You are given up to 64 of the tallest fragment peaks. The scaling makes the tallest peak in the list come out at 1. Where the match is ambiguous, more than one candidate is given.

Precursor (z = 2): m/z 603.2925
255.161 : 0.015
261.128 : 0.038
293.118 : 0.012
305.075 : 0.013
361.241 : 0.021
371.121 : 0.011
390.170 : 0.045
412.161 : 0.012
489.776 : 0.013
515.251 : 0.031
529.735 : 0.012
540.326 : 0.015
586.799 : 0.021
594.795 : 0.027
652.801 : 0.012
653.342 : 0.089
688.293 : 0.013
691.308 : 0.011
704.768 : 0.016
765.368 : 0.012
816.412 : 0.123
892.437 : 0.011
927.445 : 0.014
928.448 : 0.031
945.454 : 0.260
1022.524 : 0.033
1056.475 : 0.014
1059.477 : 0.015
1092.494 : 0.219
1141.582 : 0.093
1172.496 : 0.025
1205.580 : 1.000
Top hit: IM[Oxidation]EYYEK[hydroxyisobutyryl]K
Reliability: highly likely, 90%
Other contenders: none close
Modifications: oxidation on M2 and hydroxyisobutyrylation on K7
Molecular formula: C55H84N10O18S
Intensity explained: 80%
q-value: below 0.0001
Protein's organism: Mus musculus
Measured neutral mass: 1204.570 Da
Ion assignments: y2 361.24, y4 653.34, y5 816.41, y6 945.45, y7 1092.49, b2 261.13, b3 390.17, b7 1059.48, y6-H2O 927.45, precursor 1205.58

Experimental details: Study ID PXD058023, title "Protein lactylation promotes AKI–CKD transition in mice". Organism(s): Mus musculus. Sample details: material: kidney. The protein sample was treated with trypsin for digestion. Tandem mass spectra were obtained on timsTOF Pro. Note that fragments of known charge are reported as if singly charged.